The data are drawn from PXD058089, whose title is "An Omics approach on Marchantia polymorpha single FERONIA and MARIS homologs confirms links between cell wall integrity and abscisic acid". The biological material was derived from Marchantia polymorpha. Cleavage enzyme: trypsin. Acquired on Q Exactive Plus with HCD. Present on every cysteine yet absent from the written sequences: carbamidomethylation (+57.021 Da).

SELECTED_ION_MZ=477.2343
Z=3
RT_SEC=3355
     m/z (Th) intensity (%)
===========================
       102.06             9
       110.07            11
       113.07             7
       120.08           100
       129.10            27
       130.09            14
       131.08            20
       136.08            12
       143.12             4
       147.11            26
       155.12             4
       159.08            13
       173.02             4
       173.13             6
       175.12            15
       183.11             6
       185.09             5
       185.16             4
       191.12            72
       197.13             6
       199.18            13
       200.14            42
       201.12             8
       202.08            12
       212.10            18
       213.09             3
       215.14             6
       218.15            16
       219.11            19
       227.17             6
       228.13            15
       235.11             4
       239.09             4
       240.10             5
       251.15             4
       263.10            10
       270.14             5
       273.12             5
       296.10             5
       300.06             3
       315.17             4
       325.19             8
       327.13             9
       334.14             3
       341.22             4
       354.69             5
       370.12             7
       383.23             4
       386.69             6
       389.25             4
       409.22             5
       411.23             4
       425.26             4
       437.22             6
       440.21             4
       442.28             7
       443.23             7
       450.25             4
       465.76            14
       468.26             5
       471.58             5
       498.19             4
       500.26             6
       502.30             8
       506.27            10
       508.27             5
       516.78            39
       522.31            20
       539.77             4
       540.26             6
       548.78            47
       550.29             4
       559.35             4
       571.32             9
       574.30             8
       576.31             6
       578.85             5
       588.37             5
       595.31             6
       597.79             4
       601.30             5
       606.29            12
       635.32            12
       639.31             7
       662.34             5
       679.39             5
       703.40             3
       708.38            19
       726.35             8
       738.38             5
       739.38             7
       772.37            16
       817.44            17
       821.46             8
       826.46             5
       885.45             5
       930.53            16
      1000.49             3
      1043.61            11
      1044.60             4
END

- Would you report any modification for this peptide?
  Yes, the peptide carries oxidation on M11.

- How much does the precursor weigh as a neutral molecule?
  1428.681 Da, i.e. (m/z − 1.00728) × 3.

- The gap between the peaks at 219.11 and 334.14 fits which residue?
  Gap of 115.03 observed, consistent with residue mass 115.03 for aspartate (D).

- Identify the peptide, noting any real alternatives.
  AFDPNLHEAIM[+15.9949]R, secure

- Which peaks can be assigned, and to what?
  y(1) 175.12, y(4) 506.27, y(5) 635.32, y(6) 772.37, y(6)++ 386.69, y(7) 885.45, y(7)++ 443.23, y(8)++ 500.26, y(9)++ 548.78, y(10)++ 606.29, b(2) 219.11, b(3) 334.14, y(4)-CH4SO 442.28, y(6)-CH4SO 708.38, y(6)-CH4SO++ 354.69, y(7)-CH4SO 821.46, y(8)-CH4SO++ 468.26, y(9)-CH4SO++ 516.78, y(9)-H2O++ 539.77, y(9)-NH3++ 540.26, y(10)-CH4SO++ 574.30, y(10)-NH3++ 597.79, a(2) 191.12, int PNL 325.19, int DPN 327.13, int DPNL 440.21, imm. E 102.06, imm. H 110.07, imm. F 120.08
Probable second peptide in the scan: ASNILLNDKLEAK, 3+, precursor 476.94. Ions: y(1) 147.11, b(2) 159.08, y(2) 218.15, b(3) 273.12, y(5) 588.37, y(6) 703.40, y(7) 817.44, y(8) 930.53, y(9) 1043.61